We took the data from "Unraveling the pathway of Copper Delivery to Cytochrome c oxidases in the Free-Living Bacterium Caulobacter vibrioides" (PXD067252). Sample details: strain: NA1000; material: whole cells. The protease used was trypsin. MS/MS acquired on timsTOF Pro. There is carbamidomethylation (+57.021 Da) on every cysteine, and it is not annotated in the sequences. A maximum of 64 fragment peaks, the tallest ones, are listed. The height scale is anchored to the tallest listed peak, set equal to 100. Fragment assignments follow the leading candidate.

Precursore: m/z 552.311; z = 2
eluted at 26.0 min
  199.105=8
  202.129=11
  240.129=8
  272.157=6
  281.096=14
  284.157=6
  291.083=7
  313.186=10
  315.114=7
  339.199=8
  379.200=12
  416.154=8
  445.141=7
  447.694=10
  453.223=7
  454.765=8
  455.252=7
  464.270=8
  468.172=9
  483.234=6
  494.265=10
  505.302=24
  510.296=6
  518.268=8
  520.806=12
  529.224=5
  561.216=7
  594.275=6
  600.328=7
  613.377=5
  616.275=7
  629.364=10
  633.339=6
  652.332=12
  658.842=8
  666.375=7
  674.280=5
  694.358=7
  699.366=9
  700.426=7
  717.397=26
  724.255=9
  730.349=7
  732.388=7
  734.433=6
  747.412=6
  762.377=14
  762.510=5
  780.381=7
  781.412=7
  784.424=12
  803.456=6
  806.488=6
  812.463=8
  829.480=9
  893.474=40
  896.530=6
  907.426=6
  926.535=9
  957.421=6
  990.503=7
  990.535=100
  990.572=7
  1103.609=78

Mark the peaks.
505.302 y5, 652.332 y6 +M[Oxidation], 780.381 y7 +Q, 893.474 y8 +L, 990.535 y9 +P, 762.377 y7-H2O, 829.480 y8-CH4SO, 926.535 y9-CH4SO, 1103.609 p

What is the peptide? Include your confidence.
- IPLQM[Oxidation]GTLSK (0.99)

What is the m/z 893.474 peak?
Ion: y8. m/z: 893.474. Corresponds to the last 8 residues (LQMGTLSK), charge 1+.

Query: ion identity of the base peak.
Ion: y9. m/z: 990.535. Corresponds to the last 9 residues (PLQMGTLSK), charge 1+.

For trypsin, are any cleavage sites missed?
Zero missed sites.